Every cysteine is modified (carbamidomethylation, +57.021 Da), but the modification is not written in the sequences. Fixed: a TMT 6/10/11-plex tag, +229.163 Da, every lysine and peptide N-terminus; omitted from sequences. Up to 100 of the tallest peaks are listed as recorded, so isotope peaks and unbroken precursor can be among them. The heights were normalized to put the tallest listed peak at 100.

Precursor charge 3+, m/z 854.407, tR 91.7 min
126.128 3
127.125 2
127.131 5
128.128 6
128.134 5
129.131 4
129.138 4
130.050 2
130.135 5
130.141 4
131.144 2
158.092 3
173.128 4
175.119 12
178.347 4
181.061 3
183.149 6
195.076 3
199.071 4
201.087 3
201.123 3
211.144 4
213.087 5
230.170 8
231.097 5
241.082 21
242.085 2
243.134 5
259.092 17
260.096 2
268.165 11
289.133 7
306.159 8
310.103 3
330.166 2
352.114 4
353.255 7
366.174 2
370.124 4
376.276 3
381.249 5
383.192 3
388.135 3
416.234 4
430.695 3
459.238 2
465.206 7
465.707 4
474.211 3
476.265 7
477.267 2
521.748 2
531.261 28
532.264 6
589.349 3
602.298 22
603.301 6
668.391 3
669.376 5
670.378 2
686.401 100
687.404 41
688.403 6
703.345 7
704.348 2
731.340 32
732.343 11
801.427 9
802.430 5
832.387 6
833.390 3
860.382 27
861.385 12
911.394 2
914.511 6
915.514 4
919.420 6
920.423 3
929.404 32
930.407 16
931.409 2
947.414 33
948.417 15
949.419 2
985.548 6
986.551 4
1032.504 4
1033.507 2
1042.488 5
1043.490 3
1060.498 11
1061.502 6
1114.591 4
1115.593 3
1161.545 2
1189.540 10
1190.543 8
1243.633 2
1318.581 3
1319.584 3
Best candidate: GEDAEESLEEEEALDPLGIMR
Estimated confidence: 0.99
Modifications: only the fixed ones
Calculated mass: 2560.2053 Da
Cleavages seen: 18 of 20
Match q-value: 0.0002
Protein's organism: Homo sapiens
Precursor neutral mass: 2560.199 Da
Stretches of unproven order: G1-E2, G18-I19
Fragment assignments: 126.128 [reporter]; 127.125 [reporter]; 127.131 [reporter]; 128.128 [reporter]; 128.134 [reporter]; 129.131 [reporter]; 129.138 [reporter]; 130.135 [reporter]; 130.141 [reporter]; 131.144 [reporter]; 158.092 [y1-17]; 173.128 [int(SL-28)]; 175.119 [y1]; 183.149 [int(PL-28)]; 201.087 [int(AE)]; 201.123 [int(SL)]; 211.144 [int(PL)]; 213.087 [int(DP)]; 230.170 [tag ion]; 231.097 [int(EE-28)]; 241.082 [int(EE-18)]; 242.085 [int(EE-18) iso1]; 243.134 [int(LE)]; 259.092 [int(EE)]; 260.096 [int(EE) iso1]; 268.165 [int(PLG)]; 289.133 [y2-17]; 306.159 [y2]; 330.166 [int(ESL)]; 370.124 [int(EEE-18)]; 381.249 [int(PLGI)]; 383.192 [int(DPLG)]; 388.135 [int(EEE)]; 416.234 [b2]; 459.238 [y4-17]; 476.265 [y4]; 477.267 [y4 iso1]; 531.261 [b3]; 532.264 [b3 iso1]; 589.349 [y5]; 602.298 [b4]; 603.301 [b4 iso1]; 669.376 [y6-17]; 670.378 [y6-17 iso1]; 686.401 [y6]; 687.404 [y6 iso1]; 688.403 [y6 iso2]; 703.345 [a5]; 704.348 [a5 iso1]; 731.340 [b5]; 732.343 [b5 iso1]; 801.427 [y7]; 802.430 [y7 iso1]; 832.387 [a6]; 833.390 [a6 iso1]; 860.382 [b6]; 861.385 [b6 iso1]; 914.511 [y8]; 915.514 [y8 iso1]; 919.420 [a7]; 920.423 [a7 iso1]; 929.404 [b7-18]; 930.407 [b7-18 iso1]; 931.409 [b7-18 iso2]; 947.414 [b7]; 948.417 [b7 iso1]; 949.419 [b7 iso2]; 985.548 [y9]; 986.551 [y9 iso1]; 1032.504 [a8]; 1033.507 [a8 iso1]; 1042.488 [b8-18]; 1043.490 [b8-18 iso1]; 1060.498 [b8]; 1061.502 [b8 iso1]; 1114.591 [y10]; 1115.593 [y10 iso1]; 1161.545 [a9]; 1189.540 [b9]; 1190.543 [b9 iso1]; 1243.633 [y11]; 1318.581 [b10]; 1319.584 [b10 iso1]

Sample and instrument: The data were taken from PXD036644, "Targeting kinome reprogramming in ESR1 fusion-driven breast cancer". Organisms in this study: Homo sapiens and Mus musculus. Conditions of this sample: material: patient-derived xenograft tumor; clinical group: ER-positive breast cancer; fraction: 04. Proteins were subjected to digestion with trypsin. The spectra come from LTQ Orbitrap, and fragmentation was by HCD.